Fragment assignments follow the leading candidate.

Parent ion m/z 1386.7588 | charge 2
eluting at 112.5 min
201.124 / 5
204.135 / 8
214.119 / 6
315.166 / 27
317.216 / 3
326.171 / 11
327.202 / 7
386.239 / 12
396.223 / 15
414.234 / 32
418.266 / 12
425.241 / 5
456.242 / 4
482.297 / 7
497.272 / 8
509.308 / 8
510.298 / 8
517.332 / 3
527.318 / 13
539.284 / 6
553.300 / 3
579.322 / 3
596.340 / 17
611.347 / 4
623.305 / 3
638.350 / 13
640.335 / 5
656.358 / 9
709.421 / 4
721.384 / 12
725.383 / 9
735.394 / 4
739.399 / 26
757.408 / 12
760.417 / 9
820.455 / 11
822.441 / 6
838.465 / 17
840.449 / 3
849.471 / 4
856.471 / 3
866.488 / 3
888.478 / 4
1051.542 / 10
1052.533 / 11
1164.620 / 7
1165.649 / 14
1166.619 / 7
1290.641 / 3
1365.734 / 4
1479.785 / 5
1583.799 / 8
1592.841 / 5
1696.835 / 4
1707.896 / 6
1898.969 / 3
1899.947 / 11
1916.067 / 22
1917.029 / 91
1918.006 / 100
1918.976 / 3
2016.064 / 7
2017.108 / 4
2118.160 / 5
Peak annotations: b2 201.12 | y2 204.14 | internal NV 214.12 | b3 315.17 | y3 317.22 | internal PID 326.17 | internal LNV 327.20 | a4 386.24 | b4-H2O 396.22 | b4 414.23 | y4 418.27 | internal VPID 425.24 | internal NVLE 456.24 | b5-H2O 509.31 | b5-NH3 510.30 | y5 517.33 | b5 527.32 | internal PIDLN 553.30 | b6-H2O 638.35 | b6 656.36 | b7-H2O 739.40 | b7 757.41 | y7 760.42 | b8-H2O 838.47 | b8 856.47 | y8 888.48 | y9 1051.54 | y10 1164.62 | y17 1917.03
Leading candidate: SLNVLETVPIDLNSILYQNEVTIGK, secure, 99%
Mods: none
Elemental formula: C124H206N30O41
Precursor mass error: +2.7 ppm
Matched intensity: 54%
Precursor neutral mass: 2771.503 Da
Order not shown by the fragments: S1-L2, P9-I15, N19-E20, G24-K25

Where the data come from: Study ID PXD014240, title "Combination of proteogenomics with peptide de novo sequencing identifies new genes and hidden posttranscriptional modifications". The analysed material came from Sordaria macrospora. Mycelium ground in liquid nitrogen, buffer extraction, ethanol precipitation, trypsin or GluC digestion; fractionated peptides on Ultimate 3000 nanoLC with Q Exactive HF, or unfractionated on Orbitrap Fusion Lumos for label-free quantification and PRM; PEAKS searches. The sample: strain: R19027 (wild type); genotype: wild type; genome: PRJNA391581; material: mycelium; time: 7 days; medium: BMM liquid medium; method: trypsin digestion, pH 8. Proteins were cut into peptides with trypsin.